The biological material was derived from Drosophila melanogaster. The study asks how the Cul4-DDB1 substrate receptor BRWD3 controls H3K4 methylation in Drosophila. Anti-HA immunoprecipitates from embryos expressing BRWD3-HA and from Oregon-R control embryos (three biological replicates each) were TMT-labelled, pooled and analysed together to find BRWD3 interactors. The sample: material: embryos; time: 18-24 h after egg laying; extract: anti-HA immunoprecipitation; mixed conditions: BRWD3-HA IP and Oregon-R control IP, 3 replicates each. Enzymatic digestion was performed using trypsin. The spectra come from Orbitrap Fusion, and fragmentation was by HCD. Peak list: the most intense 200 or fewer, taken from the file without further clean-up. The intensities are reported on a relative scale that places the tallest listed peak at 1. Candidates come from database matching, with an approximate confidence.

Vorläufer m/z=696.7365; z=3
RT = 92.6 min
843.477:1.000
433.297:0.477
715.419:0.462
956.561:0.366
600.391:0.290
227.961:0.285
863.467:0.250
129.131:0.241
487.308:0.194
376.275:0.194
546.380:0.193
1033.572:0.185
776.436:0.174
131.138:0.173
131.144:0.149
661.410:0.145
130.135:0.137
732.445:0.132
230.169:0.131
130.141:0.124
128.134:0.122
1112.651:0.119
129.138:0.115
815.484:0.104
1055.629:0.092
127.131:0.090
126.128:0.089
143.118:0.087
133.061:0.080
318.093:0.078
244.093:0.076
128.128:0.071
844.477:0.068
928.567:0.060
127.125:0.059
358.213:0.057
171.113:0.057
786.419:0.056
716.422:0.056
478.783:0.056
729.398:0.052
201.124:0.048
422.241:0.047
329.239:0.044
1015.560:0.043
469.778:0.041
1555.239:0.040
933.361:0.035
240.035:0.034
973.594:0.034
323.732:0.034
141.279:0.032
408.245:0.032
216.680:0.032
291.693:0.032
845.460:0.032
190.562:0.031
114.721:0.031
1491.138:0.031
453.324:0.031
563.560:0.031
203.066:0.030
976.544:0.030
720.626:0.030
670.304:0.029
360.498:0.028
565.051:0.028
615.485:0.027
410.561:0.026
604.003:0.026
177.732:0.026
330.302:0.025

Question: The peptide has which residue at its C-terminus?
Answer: Lysine, symbol K.

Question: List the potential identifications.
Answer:
1. [TMT6plex]-VGTLDQLVGLSDDLGK[TMT6plex], 0.99

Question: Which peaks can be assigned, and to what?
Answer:
  843.477 b6
  433.297 y2
  715.419 b5
  956.561 b7
  600.391 b4
  863.467 y6
  129.131 tag reporter
  487.308 b3
  376.275 y1
  546.380 y3
  1033.572 y8
  776.436 y5
  131.138 tag reporter
  131.144 tag reporter
  661.410 y4
  130.135 tag reporter
  230.169 whole tag
  130.141 tag reporter
  128.134 tag reporter
  1112.651 b9
  129.138 tag reporter
  815.484 a6
  1055.629 b8
  127.131 tag reporter
  126.128 tag reporter
  143.118 internal GL-CO
  318.093 internal SDD
  244.093 internal DQ
  128.128 tag reporter
  844.477 b6 isotope
  928.567 a7
  127.125 tag reporter
  171.113 internal GL
  716.422 b5 isotope
  201.124 internal LS
  329.239 b1
  1015.560 y8-H2O
  845.460 y6-H2O
  203.066 internal SD
  976.544 y7

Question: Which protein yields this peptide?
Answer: V-type proton ATPase subunit C (Vha44, Q9V7N5), residues 46 to 61.

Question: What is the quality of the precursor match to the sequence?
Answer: Referenced to the computed m/z of 696.7366, the error is -0.1 ppm.

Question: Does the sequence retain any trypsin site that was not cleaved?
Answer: Zero missed sites.